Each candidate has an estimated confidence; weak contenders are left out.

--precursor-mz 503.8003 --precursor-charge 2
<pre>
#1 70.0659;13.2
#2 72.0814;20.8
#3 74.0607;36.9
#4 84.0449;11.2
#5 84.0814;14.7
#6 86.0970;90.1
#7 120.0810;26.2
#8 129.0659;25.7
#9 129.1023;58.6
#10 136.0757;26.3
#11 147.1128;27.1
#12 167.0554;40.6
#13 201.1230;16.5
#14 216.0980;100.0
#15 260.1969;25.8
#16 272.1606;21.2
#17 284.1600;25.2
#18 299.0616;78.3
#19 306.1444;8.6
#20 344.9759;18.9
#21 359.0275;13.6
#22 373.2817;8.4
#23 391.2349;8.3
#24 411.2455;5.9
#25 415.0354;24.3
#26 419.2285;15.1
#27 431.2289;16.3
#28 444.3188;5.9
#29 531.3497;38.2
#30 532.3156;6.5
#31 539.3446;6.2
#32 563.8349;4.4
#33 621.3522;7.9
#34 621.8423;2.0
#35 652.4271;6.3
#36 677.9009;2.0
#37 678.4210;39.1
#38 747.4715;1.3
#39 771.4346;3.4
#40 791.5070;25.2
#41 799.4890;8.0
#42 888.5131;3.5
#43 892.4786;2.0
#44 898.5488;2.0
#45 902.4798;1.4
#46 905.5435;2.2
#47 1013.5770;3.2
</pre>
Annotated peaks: y1 at 147.1128 | y2 at 260.1969 | y3 at 373.2817 | y4 at 444.3188 | y5 at 531.3497 | y6 at 678.4210 | y7 at 791.5070 | y8 at 905.5435 | b2 at 216.0980 | y1-H2O at 129.1023 | y8-NH3 at 888.5131 | a1 at 74.0607 | internal SAL at 272.1606 | internal FSA at 306.1444 | internal LFSA at 419.2285 | imm K-NH3 at 84.0814 | imm L/I at 86.0970 | imm F at 120.0810
Candidate sequences:
* TNLFSALIK [high]
Modifications: none; Calculated mass: 1005.5859 Da; Mass error: +0.2 ppm; Explained intensity: 58%; Protein: Tyrosine-protein kinase ABL1 (Abl1, P00520); Protein positions: 597-605; Species: Mus musculus; Order taken from the database: none

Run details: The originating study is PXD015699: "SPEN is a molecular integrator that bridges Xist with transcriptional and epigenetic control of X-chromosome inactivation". The biological source of the sample is Mus musculus. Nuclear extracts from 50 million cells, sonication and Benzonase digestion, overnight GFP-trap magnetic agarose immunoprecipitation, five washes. Proteolytic enzyme: trypsin. Instrument = Q Exactive HF-X; fragmentation = HCD.